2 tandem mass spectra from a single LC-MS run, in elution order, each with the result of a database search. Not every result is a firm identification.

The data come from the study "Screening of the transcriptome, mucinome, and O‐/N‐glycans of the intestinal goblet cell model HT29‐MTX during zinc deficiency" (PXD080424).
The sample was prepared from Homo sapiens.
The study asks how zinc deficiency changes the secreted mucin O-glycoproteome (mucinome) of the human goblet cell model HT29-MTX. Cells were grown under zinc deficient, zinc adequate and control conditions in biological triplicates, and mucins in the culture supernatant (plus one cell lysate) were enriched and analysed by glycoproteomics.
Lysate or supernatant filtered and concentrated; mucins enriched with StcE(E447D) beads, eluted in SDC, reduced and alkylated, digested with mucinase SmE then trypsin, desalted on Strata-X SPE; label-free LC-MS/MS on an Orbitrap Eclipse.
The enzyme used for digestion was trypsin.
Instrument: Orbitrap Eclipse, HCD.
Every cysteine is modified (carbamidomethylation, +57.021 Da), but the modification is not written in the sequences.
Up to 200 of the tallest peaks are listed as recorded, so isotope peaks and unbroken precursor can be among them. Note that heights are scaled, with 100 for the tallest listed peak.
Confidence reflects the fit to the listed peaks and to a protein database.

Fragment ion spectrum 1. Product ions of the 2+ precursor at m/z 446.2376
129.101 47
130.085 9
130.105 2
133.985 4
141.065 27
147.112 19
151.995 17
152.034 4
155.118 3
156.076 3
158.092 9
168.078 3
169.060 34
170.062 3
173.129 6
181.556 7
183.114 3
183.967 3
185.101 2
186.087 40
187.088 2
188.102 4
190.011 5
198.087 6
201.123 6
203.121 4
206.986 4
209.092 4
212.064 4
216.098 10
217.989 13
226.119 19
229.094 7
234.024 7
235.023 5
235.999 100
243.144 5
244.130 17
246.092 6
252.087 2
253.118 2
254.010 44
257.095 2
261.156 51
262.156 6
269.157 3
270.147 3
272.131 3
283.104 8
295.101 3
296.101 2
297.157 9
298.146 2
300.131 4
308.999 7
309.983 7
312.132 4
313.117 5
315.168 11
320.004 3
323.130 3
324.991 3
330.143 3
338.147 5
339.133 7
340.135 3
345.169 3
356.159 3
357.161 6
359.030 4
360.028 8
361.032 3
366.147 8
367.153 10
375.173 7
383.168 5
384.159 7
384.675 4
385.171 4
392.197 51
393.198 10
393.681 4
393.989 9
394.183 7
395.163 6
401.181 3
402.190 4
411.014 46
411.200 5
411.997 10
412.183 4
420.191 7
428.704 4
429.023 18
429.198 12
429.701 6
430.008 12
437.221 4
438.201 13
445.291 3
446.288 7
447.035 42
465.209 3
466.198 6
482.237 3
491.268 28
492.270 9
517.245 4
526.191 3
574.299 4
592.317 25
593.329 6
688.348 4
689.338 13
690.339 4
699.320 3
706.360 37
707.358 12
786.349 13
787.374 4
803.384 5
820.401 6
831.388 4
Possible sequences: not identified

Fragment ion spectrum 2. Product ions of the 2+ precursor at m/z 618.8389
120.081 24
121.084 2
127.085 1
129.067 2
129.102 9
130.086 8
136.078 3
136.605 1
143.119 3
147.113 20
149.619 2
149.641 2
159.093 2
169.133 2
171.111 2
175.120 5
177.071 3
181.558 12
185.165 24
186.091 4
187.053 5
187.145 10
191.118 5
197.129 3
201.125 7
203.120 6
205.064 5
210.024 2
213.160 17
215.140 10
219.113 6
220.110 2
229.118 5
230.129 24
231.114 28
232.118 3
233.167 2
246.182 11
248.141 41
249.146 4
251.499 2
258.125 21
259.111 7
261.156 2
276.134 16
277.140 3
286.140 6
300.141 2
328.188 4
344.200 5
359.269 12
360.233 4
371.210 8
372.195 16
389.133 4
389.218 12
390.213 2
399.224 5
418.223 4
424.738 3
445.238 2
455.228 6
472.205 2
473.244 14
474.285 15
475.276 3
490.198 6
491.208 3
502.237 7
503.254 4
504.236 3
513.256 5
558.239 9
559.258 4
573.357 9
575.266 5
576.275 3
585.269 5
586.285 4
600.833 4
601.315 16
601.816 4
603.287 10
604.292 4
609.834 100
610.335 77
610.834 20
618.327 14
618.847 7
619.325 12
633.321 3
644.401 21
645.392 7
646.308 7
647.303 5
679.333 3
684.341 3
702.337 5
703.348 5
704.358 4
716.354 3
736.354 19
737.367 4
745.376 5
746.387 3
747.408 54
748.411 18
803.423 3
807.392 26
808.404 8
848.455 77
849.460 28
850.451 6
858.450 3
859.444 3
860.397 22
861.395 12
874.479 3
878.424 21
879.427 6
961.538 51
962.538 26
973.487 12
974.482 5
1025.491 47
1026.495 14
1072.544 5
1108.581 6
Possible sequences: none found